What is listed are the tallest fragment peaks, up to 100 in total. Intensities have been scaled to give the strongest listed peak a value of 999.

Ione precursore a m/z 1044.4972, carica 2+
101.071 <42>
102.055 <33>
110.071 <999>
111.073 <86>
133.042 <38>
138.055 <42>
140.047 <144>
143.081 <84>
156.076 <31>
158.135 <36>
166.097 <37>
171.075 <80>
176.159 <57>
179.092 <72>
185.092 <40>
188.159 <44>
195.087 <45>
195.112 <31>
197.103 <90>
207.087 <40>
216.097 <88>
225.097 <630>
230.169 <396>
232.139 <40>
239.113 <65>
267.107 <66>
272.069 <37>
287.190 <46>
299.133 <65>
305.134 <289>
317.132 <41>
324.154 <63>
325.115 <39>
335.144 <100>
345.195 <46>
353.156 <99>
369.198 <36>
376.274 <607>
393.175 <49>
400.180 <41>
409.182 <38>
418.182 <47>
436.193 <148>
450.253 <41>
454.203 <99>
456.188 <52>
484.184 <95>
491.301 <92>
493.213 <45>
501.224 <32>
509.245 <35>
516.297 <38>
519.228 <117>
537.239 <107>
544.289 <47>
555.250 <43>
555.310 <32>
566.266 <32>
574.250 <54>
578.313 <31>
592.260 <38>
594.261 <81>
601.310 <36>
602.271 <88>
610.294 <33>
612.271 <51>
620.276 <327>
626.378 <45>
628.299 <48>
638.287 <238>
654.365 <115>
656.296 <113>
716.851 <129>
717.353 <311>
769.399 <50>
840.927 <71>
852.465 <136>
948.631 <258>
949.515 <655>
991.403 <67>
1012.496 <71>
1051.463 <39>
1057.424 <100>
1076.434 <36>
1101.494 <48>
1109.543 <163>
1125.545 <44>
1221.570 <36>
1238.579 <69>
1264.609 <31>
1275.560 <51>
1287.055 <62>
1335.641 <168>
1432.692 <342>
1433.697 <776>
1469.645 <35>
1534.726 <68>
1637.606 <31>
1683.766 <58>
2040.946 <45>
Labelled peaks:
101.071,Imm-Q
102.055,Imm-E
110.071,Imm-H
111.073,Imm-H iso1
133.042,Imm-C(cam)
195.112,PP internal
197.103,a2
207.087,b2-H2O
216.097,SQ internal
225.097,b2
230.169,cleaved tag
324.154,PPE internal
335.144,b3-H2O
353.156,b3
376.274,y1
436.193,b4-H2O
454.203,b4
456.188,C(+57.02)PPT internal
484.184,PPEC(+57.02) internal
491.301,y2
537.239,b5-H2O
555.250,b5
574.250,PPTYD internal
628.299,a6
638.287,b6-H2O
654.365,y3
656.296,b6
716.851,y10 2+
852.465,y5
949.515,y6
1109.543,y7
1221.570,y8-NH3
1238.579,y8
1335.641,y9
1432.692,y10
Top hit: HSQTTTPPEC(+57.02)PPTYDK(+229.16)
Match probability: 99%
Mods: carbamidomethylation on C10 and a TMT 6/10/11-plex tag on K16; Elemental formula: C87[13C]4H139N22[15N]O31S; Calculated mass: 2086.9833 Da; Mass error: -1.6 ppm; Bonds covered: 13 of 15; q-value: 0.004; Measured neutral mass: 2086.980 Da; Stretches of unproven order: H1-S2, P12-T13

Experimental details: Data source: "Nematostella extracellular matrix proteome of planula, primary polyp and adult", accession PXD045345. The material is from Nematostella vectensis. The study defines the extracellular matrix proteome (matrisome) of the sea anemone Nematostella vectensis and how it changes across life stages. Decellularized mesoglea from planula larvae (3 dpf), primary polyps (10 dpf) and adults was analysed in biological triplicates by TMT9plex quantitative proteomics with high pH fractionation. Experimental condition: material: decellularized mesoglea (extracellular matrix). Proteins were digested with trypsin. Spectra from Q Exactive.